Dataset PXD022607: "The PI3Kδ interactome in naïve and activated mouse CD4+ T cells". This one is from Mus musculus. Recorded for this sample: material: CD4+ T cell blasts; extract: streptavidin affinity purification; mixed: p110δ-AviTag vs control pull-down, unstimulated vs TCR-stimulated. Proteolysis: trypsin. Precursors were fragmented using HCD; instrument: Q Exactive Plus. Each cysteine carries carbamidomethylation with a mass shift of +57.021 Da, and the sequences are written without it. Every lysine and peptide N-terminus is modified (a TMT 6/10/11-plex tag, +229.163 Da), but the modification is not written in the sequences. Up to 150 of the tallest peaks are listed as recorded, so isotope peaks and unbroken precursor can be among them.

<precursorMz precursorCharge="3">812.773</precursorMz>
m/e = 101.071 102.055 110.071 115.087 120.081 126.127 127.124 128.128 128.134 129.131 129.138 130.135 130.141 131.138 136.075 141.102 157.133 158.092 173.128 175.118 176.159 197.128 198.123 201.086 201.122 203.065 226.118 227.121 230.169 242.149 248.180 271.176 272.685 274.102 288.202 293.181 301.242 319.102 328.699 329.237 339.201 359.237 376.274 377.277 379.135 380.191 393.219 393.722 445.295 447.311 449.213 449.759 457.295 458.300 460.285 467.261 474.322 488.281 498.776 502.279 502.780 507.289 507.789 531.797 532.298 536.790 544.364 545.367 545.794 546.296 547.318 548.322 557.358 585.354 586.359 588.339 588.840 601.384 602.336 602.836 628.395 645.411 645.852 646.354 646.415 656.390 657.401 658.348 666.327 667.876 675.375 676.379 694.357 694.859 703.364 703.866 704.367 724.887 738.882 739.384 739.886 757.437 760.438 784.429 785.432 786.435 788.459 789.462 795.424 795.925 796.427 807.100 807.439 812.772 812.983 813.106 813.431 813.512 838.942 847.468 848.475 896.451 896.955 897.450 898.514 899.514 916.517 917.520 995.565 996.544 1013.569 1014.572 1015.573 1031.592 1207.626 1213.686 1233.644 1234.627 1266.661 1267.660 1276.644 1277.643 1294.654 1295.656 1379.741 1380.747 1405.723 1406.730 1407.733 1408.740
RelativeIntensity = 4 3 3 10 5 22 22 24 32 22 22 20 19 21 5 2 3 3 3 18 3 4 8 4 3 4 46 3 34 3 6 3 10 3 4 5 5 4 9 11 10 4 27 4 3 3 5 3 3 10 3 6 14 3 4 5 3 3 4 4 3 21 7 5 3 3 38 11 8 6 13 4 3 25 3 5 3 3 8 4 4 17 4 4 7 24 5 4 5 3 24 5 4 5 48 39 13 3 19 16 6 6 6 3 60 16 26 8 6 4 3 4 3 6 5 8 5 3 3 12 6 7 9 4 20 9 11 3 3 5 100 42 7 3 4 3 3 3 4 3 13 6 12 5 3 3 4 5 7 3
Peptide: TRPGSFQSLSDALSDTPAK (confidence 0.98)
Modifications: only the fixed ones; Calculated monoisotopic mass: 2435.3062 Da; Share of listed intensity explained: 47%; Bond coverage: 12 of 18; From protein: Spermatogenesis-defective protein 39 homolog (Vipas39, Q8BGQ1); Location: 115-133; Taxon: Mus musculus; Precursor neutral mass: 2435.297 Da; Order not shown by the fragments: T1-Q7
Assignments: imm(Q) at 101.07; imm(F) at 120.08; reporter ion at 126.13; reporter ion at 127.12; reporter ion at 128.13; reporter ion at 128.13; reporter ion at 129.13; reporter ion at 129.14; reporter ion at 130.14; reporter ion at 130.14; reporter ion at 131.14; intact tag at 230.17; y3^2+ at 272.69; internal SDA at 274.10; y1 at 376.27; y1 isotope at 377.28; y2 at 447.31; b7^2+ at 502.28; b7^2+ isotope at 502.78; y8-H2O^2+ at 507.29; y8-H2O^2+ isotope at 507.79; b8-H2O^2+ at 536.79; y3 at 544.36; y3 isotope at 545.37; b8^2+ at 545.79; b8^2+ isotope at 546.30; b9^2+ at 602.34; b9^2+ isotope at 602.84; y4 at 645.41; b10^2+ at 645.85; b10^2+ isotope at 646.35; y4 isotope at 646.42; b11-H2O^2+ at 694.36; b11-H2O^2+ isotope at 694.86; b11^2+ at 703.36; b11^2+ isotope at 703.87; b11^2+ 2nd isotope at 704.37; b12^2+ at 738.88; b12^2+ isotope at 739.38; b12^2+ 2nd isotope at 739.89; y5 at 760.44; b13^2+ at 795.42; b13^2+ isotope at 795.93; b13^2+ 2nd isotope at 796.43; precursor-NH3^3+ at 807.10; precursor-NH3^3+ isotope at 807.44; precursor^3+ at 812.77; precursor^3+ isotope at 813.11; b14^2+ at 838.94; y6 at 847.47; y6 isotope at 848.48; b15^2+ at 896.45; b15^2+ isotope at 896.96; b15^2+ 2nd isotope at 897.45; y8 at 1031.59; y10 at 1233.64; b11 at 1405.72; b11 isotope at 1406.73; b11 2nd isotope at 1407.73; b11 3rd isotope at 1408.74